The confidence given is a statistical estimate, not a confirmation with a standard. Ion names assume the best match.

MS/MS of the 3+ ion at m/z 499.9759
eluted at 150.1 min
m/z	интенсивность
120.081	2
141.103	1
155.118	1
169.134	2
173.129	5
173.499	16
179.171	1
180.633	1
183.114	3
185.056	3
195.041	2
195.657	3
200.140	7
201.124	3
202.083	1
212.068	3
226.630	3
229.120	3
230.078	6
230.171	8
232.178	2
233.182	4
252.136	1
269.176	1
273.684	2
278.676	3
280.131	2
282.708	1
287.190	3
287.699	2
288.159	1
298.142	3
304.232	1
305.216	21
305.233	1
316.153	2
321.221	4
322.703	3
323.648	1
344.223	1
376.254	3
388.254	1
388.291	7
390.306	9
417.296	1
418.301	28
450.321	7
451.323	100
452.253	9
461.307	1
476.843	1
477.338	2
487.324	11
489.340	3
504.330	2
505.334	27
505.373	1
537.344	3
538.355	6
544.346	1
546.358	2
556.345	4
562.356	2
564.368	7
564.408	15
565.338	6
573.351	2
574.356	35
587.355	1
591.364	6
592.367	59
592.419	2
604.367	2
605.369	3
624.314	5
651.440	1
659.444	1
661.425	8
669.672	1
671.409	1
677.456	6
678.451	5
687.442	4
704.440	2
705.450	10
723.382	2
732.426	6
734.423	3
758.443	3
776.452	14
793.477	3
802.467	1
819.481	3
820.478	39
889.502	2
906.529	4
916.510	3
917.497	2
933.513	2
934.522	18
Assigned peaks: y1 +K(+304.21) at 451.32 | y2 +L at 564.41 | y2++ at 282.71 | y3 +N at 678.45 | y4 +D at 793.48 | b1 +(+304.21)-L at 418.30 | b2 +S at 505.33 | b3 +S at 592.37 | b4 +L at 705.45 | b5 +D at 820.48 | b6 +N at 934.52 | y3-NH3 at 661.43 | y4-NH3 at 776.45 | b2-H2O at 487.32 | b3-H2O at 574.36 | b4-H2O at 687.44 | b5-H2O at 802.47 | b6-H2O at 916.51 | b6-NH3 at 917.50 | a1 at 390.31 | a2 at 477.34 | a3 at 564.37 | a4 at 677.46 | a6 at 906.53 | int SL-CO at 173.13 | int SL-H2O at 183.11 | int SL at 201.12 | int DN-CO at 202.08 | int LD at 229.12 | int DN at 230.08 | int SSL at 288.16 | int SLD-H2O at 298.14 | int SLD at 316.15 | intact tag at 305.22
Putative peptide: (+304.21)-LSSLDNLK(+304.21)
Estimated confidence: confident, 99%
Molecular formula: C54[13C]14H118N12[15N]4O20 | Calculated mass: 1496.9059 Da | Explained intensity: 70% | Backbone bonds with an ion: 7 of 7 | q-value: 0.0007 | From protein: Cytoskeleton-associated protein 4 (Ckap4, Q8BMK4)

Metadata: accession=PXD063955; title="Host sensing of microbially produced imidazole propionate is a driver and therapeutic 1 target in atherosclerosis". Sample origin: Mus musculus. Proteolysis was carried out with trypsin. Fragmentation by HCD; spectra measured on Orbitrap Fusion.